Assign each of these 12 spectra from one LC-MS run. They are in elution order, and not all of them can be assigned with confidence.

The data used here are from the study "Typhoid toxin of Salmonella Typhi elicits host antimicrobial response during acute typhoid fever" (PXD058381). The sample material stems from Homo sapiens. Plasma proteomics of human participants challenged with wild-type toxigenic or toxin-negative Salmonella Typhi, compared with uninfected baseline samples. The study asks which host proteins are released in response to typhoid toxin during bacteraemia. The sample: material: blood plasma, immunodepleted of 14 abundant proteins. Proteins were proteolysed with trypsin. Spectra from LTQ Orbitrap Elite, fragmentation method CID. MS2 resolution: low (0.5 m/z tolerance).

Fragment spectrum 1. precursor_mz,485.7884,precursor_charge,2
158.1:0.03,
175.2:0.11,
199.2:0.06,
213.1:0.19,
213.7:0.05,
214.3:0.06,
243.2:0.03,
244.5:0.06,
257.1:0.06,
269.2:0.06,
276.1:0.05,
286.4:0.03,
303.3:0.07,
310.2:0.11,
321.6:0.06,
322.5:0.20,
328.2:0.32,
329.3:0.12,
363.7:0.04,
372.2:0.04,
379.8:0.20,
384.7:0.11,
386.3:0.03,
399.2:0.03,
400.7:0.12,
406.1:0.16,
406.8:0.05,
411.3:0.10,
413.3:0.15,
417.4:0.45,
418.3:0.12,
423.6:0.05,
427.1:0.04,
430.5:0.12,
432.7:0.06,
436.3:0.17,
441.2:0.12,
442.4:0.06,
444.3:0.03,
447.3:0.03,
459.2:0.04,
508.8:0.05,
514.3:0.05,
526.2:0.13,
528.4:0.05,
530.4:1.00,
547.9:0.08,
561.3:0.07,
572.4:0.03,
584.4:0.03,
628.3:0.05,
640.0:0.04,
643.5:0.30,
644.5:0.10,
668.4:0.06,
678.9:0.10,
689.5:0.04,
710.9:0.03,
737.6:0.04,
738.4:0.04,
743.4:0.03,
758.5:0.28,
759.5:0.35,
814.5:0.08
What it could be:
  VEVLINAGR (prob. 0.99)
Modified residues: none | Bonds covered: 6 of 8 | Protein: Laminin subunit alpha-5 (LAMA5, O15230) | Location: 1315-1323
Peak assignments: 175.2 y(1), 303.3 y(3), 417.4 y(4), 530.4 y(5), 643.5 y(6), 322.5 y(6)^2, 436.3 y(8)^2, 328.2 b(3), 668.4 b(6), 158.1 y(1)-NH3, 399.2 y(4)-H2O, 310.2 b(3)-H2O, 418.3 y(4) isotope, 644.5 y(6) isotope

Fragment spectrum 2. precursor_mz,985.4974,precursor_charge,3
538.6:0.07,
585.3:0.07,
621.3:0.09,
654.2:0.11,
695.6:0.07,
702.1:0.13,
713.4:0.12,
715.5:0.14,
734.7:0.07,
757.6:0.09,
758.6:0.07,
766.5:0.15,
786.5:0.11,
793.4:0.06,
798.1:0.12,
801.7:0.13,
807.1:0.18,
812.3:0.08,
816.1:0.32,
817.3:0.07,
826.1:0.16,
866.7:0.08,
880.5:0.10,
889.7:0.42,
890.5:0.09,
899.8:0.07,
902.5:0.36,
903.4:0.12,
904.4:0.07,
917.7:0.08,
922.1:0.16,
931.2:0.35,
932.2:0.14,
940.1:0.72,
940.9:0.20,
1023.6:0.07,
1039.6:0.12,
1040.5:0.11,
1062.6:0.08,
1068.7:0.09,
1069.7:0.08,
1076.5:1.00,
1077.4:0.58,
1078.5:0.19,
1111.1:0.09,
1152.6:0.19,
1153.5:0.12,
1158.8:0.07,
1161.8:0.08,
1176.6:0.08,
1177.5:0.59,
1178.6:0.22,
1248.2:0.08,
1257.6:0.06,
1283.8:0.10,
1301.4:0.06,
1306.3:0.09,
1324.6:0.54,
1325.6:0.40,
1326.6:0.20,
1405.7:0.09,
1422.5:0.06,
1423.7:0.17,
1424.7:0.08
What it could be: unassigned

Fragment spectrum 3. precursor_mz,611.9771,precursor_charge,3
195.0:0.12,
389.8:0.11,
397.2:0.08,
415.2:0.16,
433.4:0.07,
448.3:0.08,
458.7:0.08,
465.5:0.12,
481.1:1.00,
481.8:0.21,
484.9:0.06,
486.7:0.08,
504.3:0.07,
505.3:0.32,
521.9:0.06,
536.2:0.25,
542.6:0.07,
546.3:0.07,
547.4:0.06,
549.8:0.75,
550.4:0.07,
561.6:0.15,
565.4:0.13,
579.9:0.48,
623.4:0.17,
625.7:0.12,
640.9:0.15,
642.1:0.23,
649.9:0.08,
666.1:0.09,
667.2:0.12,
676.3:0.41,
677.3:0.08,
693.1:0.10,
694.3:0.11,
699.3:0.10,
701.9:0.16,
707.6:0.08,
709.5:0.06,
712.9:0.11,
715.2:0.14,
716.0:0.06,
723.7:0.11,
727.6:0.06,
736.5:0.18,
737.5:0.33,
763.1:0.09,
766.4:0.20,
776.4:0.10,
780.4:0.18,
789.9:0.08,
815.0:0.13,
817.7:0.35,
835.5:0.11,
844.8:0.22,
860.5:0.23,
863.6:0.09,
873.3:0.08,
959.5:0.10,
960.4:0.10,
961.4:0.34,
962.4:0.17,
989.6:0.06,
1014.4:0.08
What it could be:
  [Formyl]-LGPHAGDVEGHLSFLEK (prob. 0.75)
Peak assignments: 536.2 y(4), 623.4 y(5), 736.5 y(6), 579.9 y(10)^2, 666.1 y(12)^2, 546.3 y(15)^3, 433.4 b(4), 504.3 b(5), 676.3 b(7), 961.4 b(10), 481.1 b(10)^2, 549.8 b(11)^2, 649.9 b(13)^2, 723.7 b(14)^2, 844.8 b(16)^2, 415.2 b(4)-H2O, 640.9 b(13)-H2O^2, 835.5 b(16)-H2O^2, 677.3 b(7) isotope, 962.4 b(10) isotope

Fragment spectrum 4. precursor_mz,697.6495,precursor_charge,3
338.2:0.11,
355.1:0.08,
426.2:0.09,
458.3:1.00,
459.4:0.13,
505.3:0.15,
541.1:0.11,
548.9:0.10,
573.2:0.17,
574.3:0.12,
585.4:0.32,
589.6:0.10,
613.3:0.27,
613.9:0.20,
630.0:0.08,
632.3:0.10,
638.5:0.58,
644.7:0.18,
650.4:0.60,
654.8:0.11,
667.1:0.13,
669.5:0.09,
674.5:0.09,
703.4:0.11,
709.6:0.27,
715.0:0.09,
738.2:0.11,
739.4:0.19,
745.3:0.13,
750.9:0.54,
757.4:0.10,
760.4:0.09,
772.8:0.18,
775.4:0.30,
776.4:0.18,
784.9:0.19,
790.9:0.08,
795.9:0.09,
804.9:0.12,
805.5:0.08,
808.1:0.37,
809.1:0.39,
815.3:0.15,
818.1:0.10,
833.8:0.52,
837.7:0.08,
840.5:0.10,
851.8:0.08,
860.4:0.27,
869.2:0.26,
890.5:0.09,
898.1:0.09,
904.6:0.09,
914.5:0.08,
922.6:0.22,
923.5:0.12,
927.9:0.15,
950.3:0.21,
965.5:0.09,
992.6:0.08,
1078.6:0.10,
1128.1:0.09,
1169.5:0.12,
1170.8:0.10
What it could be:
  [Formyl]-NPDADKGPWC[Carbamidomethyl]FTTDPSVR (prob. 0.85)
Modified residues: formylation on the N-terminus and carbamidomethylation on C10 | Bonds covered: 9 of 17 | Protein: Plasminogen (PLG, P00747) | Location: 428-445
Peak assignments: 458.3 y(4), 573.2 y(5), 775.4 y(7), 922.6 y(8), 833.8 y(14)^2, 869.2 y(15)^2, 355.1 b(3), 426.2 b(4), 541.1 b(5), 505.3 b(9)^2, 1169.5 b(10), 585.4 b(10)^2, 709.6 b(12)^2, 757.4 y(7)-H2O, 750.9 b(13)-H2O^2, 674.5 y(6) or y(11)-H2O^2, 459.4 y(4) isotope, 776.4 y(7) isotope, 923.5 y(8) isotope

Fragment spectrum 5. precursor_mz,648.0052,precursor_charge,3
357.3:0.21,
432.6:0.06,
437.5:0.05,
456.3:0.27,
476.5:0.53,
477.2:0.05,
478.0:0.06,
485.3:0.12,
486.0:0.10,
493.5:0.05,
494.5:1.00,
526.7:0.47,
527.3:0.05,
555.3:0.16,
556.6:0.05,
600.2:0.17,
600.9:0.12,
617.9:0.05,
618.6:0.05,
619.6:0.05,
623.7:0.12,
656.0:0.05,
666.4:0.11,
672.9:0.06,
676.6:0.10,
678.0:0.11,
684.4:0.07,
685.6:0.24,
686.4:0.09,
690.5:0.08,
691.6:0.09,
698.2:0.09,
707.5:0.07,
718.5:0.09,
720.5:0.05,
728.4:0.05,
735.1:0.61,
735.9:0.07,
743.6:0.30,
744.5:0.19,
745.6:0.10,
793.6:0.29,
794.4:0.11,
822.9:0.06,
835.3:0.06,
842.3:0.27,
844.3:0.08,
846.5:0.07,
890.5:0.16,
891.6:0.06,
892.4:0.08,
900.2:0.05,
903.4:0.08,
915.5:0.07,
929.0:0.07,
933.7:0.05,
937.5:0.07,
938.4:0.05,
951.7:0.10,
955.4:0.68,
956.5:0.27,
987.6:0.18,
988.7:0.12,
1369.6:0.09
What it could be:
  [Formyl]-TC[Carbamidomethyl]PKPDDLPFSTVVPLK (prob. 0.45)
  TC[Carbamidomethyl]PK[Formyl]PDDLPFSTVVPLK (prob. 0.10)
Peak assignments (top candidate): 357.3 y(3), 456.3 y(4), 555.3 y(5), 743.6 y(7), 890.5 y(8), 987.6 y(9), 494.5 y(9)^2, 666.4 y(12)^2, 842.3 b(7), 955.4 b(8), 526.7 b(9)^2, 600.2 b(10)^2, 793.6 b(14)^2, 485.3 y(9)-H2O^2, 937.5 b(8)-H2O, 1369.6 b(12)-H2O, 735.1 b(13)-H2O^2, 891.6 y(8) isotope, 956.5 b(8) isotope, 988.7 y(9) isotope

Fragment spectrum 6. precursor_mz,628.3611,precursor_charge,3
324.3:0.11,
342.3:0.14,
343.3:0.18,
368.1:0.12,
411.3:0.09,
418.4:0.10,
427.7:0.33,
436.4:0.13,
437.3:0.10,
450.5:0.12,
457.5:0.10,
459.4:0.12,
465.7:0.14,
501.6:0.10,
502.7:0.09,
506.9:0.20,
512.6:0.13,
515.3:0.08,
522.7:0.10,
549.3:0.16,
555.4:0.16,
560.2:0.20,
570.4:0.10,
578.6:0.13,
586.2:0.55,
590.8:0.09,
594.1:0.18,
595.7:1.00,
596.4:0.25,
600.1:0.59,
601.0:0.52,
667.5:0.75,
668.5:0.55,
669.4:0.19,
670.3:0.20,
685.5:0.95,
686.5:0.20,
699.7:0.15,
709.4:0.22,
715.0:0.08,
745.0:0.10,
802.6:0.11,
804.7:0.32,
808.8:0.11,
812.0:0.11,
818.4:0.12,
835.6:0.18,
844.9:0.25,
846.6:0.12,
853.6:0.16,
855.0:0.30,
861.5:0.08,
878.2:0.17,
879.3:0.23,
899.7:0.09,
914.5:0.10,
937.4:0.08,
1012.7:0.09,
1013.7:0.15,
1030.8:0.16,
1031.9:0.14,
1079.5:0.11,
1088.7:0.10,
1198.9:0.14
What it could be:
  KFIC[Carbamidomethyl]PLT[Dehydrated]GLWPINTLK (prob. 0.55)
  KFIC[Carbamidomethyl]PLTGLWPINT[Dehydrated]LK (prob. 0.15)
Peak assignments (top candidate): 685.5 y(6), 436.4 y(7)^2, 804.7 y(14)^2, 878.2 y(15)^2, 549.3 b(4), 450.5 b(8)^2, 1012.7 b(9), 506.9 b(9)^2, 600.1 b(10)^2, 570.4 y(5)-H2O, 343.3 y(6)^2 or y(3)-H2O, 667.5 y(6)-H2O or y(12)^2, 686.5 y(6) isotope

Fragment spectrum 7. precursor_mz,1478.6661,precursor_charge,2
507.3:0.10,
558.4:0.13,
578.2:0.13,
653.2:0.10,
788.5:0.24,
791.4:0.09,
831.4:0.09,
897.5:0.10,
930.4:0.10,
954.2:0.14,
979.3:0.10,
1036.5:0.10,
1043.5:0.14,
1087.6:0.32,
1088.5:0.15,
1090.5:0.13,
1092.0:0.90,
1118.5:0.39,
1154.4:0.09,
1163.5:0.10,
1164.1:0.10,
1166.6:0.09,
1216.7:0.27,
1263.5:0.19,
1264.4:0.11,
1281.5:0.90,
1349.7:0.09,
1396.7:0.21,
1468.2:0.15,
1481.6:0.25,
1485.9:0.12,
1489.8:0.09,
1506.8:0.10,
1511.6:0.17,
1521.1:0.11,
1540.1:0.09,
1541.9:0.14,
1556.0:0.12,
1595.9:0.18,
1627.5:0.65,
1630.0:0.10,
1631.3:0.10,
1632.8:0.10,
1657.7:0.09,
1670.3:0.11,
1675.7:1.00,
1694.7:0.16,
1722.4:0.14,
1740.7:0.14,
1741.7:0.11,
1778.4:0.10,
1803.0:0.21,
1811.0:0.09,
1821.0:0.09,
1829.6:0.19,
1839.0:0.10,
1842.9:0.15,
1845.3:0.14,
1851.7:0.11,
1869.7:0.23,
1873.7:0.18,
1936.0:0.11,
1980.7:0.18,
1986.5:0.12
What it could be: not identified

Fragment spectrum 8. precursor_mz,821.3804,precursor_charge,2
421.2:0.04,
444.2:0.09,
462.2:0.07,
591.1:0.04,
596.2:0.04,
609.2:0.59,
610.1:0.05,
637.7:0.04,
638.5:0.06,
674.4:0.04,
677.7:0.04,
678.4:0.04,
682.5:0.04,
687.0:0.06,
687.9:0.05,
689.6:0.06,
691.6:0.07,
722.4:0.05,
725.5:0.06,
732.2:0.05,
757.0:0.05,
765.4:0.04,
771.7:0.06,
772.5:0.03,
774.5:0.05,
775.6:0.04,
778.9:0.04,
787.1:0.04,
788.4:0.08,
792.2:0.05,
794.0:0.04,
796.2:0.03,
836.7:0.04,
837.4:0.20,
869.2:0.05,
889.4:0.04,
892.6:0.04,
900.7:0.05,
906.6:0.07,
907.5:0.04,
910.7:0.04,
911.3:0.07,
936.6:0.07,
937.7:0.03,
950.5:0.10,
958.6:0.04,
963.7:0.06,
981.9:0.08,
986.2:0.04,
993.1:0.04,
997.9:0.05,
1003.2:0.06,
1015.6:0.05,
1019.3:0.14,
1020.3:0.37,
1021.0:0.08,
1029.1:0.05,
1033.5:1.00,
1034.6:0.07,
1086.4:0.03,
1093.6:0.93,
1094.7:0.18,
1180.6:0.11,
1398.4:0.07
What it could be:
  [Formyl]-MTSNFPVDLSDYPK (prob. 0.85)
Modified residues: formylation on the N-terminus | Bonds covered: 4 of 13 | Protein: Apolipoprotein B-100 (APOB, P04114) | Location: 1189-1202
Peak assignments: 722.4 y(6), 837.4 y(7), 1033.5 y(9), 1180.6 y(10), 462.2 b(4), 444.2 b(4)-H2O, 678.4 a(6), 609.2 b(5) or y(5), 1034.6 y(9) isotope

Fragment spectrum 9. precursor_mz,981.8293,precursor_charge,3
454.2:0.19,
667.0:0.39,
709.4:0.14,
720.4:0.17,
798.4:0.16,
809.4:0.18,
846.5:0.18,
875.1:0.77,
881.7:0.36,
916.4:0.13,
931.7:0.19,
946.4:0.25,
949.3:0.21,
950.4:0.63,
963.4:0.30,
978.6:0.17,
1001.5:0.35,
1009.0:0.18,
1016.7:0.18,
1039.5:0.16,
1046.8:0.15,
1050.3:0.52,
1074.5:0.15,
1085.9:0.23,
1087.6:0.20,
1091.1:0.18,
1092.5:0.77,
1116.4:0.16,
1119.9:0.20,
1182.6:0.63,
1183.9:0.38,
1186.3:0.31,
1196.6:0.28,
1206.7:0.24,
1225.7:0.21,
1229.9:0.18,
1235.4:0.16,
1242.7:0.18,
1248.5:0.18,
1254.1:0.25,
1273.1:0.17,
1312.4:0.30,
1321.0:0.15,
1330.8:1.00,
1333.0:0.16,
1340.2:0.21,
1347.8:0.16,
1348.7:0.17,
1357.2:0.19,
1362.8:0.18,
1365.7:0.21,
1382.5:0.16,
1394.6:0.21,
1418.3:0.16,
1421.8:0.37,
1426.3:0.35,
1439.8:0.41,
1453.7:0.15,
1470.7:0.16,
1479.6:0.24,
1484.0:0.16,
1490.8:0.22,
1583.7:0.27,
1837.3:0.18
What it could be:
  GPKAEVTAPDVEMSLSSMEVDVQAPRAK at M+1 (prob. 0.60)
Peak assignments: 709.4 y(13)^2, 809.4 y(15)^2, 875.1 y(16)^2, 1046.8 y(19)^2, 916.4 b(18)^2, 1087.6 b(21)^2, 454.2 y(4)-NH3, 1330.8 y(12) or y(25)^2, 1394.6 y(26)^2 or b(14)-H2O

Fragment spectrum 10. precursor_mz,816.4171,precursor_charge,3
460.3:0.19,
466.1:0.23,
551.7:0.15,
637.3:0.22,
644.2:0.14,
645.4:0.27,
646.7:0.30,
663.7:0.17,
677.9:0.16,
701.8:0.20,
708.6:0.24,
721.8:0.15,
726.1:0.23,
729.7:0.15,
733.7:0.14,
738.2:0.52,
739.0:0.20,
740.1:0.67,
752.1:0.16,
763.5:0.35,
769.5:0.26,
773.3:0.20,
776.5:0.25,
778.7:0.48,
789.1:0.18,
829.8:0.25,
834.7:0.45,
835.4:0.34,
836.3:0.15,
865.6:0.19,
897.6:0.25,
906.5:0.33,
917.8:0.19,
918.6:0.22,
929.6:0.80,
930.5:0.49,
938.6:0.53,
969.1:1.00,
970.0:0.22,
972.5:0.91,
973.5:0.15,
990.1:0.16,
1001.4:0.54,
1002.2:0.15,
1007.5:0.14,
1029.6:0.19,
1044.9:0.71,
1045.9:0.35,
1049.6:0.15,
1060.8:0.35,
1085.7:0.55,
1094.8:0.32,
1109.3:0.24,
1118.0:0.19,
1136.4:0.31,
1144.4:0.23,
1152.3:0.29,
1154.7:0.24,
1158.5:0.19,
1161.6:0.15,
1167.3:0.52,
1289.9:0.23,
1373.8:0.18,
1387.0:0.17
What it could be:
  TIDQM[Oxidation]LNSELQWPVPDIYLR (prob. 0.50)
Peak assignments: 776.5 y(6), 972.5 y(8), 1158.5 y(9), 644.2 y(10)^2, 865.6 y(14)^2, 1161.6 b(10), 645.4 b(11)^2, 738.2 b(12)^2, 990.1 b(17)-H2O^2, 973.5 y(8) isotope

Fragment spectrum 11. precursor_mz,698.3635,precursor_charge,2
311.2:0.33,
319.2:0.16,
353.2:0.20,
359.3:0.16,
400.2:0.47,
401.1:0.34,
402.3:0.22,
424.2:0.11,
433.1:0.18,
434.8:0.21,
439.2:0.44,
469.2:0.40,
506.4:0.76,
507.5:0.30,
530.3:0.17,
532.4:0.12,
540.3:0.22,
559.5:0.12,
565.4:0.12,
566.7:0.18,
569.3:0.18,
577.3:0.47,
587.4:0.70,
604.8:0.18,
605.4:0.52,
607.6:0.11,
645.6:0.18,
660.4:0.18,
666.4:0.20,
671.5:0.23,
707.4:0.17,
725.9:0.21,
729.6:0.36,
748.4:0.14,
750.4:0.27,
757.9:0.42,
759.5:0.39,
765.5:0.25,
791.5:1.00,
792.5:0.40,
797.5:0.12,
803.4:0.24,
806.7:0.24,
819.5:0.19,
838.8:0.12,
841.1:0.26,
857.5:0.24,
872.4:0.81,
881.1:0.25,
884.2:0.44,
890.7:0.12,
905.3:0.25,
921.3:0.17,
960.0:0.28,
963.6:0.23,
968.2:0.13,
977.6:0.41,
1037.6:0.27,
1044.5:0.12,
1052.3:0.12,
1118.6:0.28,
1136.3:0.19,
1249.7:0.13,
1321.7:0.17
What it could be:
  [Formyl]-DSSTWLTAFVLK (prob. 0.75)
  DS[Formyl]STWLTAFVLK (prob. 0.05)
  DSS[Formyl]TWLTAFVLK (prob. 0.05)
Protein: Complement C4-A (C4A, P0C0L4) | Location: 1073-1084
Peak assignments (top candidate): 359.3 y(3), 506.4 y(4), 577.3 y(5), 791.5 y(7), 977.6 y(8), 605.4 b(5), 819.5 b(7), 1037.6 b(9), 1249.7 b(11), 559.5 y(5)-H2O, 660.4 y(6)-H2O, 872.4 b(8)-H2O, 1118.6 b(10)-H2O, 507.5 y(4) isotope, 792.5 y(7) isotope

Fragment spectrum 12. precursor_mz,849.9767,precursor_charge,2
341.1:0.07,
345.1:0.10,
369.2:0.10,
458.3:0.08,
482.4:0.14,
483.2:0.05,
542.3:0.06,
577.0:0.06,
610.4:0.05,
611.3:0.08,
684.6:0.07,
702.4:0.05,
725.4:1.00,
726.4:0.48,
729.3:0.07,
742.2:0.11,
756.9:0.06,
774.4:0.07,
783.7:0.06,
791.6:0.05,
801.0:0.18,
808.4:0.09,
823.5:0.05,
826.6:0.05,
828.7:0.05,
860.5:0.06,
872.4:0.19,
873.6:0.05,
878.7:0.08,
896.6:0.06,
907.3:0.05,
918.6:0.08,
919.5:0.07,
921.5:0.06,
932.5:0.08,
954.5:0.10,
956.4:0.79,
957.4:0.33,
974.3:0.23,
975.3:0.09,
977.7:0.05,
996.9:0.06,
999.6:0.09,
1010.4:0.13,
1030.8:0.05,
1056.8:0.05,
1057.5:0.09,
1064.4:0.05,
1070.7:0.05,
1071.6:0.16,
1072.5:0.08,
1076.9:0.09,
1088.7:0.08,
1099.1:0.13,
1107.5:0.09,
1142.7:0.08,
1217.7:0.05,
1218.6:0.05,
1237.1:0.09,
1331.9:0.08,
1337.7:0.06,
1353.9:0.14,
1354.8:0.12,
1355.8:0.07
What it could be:
  [Formyl]-VAGLLEDTFPGLLGLR (prob. 0.90)
Modified residues: formylation on the N-terminus | Bonds covered: 8 of 15 | Protein: Insulin-like growth factor-binding protein complex acid labile subunit (IGFALS, P35858) | Location: 278-293
Peak assignments: 345.1 y(3), 458.3 y(4), 725.4 y(7), 872.4 y(8), 1088.7 y(10), 1217.7 y(11), 369.2 b(4), 482.4 b(5), 974.3 b(9), 1071.6 b(10), 610.4 y(6)-H2O, 1070.7 y(10)-H2O, 742.2 y(14)-H2O^2, 956.4 b(9)-H2O, 341.1 a(4), 873.6 y(8) isotope, 957.4 b(9)-H2O isotope, 975.3 b(9) isotope, 1072.5 b(10) isotope, 1218.6 y(11) isotope